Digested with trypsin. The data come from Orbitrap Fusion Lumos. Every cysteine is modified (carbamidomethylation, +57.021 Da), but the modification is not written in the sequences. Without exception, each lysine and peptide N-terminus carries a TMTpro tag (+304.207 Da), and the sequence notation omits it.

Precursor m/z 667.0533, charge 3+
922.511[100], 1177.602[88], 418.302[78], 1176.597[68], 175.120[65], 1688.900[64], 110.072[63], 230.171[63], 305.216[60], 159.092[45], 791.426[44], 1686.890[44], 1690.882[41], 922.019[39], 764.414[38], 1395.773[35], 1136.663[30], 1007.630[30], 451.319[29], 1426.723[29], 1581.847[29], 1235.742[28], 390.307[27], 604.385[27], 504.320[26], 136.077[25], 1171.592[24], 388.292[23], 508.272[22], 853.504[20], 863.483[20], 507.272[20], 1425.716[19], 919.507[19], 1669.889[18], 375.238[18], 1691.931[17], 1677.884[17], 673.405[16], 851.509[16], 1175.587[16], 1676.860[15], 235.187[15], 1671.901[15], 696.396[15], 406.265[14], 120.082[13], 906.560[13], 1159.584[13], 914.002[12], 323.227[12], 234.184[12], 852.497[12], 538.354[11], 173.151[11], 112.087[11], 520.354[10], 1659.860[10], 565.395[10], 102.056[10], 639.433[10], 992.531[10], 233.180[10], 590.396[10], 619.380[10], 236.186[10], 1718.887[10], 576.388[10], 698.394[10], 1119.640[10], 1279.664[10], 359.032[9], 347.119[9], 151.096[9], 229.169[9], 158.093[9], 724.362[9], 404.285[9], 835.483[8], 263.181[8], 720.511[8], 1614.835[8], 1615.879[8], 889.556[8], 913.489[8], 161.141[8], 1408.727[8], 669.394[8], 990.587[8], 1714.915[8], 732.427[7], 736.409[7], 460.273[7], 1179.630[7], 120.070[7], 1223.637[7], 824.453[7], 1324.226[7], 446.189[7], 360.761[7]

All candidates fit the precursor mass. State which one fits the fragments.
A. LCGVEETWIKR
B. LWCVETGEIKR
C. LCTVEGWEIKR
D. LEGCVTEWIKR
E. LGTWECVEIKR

B: LWCVETGEIKR. For the b and y ions, the match counts are 9 for A, 17 for B, 6 for C, 10 for D and 6 for E.

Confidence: 99%
Fragment ions: [(418.302, "b1"), (175.120, "y1"), (305.216, "intact tag"), (159.092, "imm. W"), (791.426, "y10++"), (764.414, "b3"), (1395.773, "y9"), (1136.663, "y7"), (1007.630, "y6"), (1581.847, "y10"), (1235.742, "y8"), (390.307, "a1"), (604.385, "b2"), (504.320, "y6++"), (863.483, "b4"), (906.560, "y5"), (112.087, "imm. R-NH3"), (102.056, "imm. E"), (992.531, "b5"), (590.396, "y2-NH3"), (576.388, "a2"), (698.394, "y9++"), (1119.640, "y7-NH3"), (1279.664, "b8"), (158.093, "y1-NH3"), (835.483, "a4"), (720.511, "y3"), (889.556, "y5-NH3"), (990.587, "y6-NH3"), (736.409, "a3"), (446.189, "internal WCV"), (360.761, "y3++")]